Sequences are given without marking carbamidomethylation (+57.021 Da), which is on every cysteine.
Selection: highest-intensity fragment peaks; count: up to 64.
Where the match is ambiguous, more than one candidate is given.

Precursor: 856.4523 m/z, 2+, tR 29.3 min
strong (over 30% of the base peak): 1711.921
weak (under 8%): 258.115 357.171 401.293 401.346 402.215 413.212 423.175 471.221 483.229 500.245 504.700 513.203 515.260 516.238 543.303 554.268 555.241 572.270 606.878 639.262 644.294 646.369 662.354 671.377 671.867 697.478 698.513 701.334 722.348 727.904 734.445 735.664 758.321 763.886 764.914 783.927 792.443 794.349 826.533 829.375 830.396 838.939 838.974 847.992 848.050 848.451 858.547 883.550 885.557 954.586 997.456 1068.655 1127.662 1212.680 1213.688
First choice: AGELESGNAGEPAKLIR
Chance of being right: 0.90
Could also be: none
Chemical formula: C72H122N22O26
Cleavages seen: 10 of 16
Fragment assignments: y(3) 401.29, y(6) 697.48, y(7) 826.53, y(8) 883.55, y(9) 954.59, y(12) 1212.68, y(13)++ 671.38, y(14)++ 727.90, y(15)++ 792.44, b(3) 258.12, b(5) 500.25, b(7) 644.29, b(8) 758.32, b(9) 829.38, y(13)-H2O++ 662.35, y(15)-NH3++ 783.93, precursor 1711.92, y(12) 13C 1213.69

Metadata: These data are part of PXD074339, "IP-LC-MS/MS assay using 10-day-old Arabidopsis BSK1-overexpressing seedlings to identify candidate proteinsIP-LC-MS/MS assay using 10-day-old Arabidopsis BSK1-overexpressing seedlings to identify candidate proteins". The sample was taken from Arabidopsis thaliana. Seedling proteins extracted in sucrose/Tris buffer, anti-GFP magnetic bead immunoprecipitation, DTT reduction, iodoacetamide alkylation, trypsin digestion; Easy-nLC 1200 coupled to timsTOF Pro LC-MS/MS. Conditions of this sample: material: seedlings; time: 10 days; extract: anti-GFP immunoprecipitation. The peptides come from proteins digested with trypsin. Instrument: timsTOF Pro (fragmentation by CID).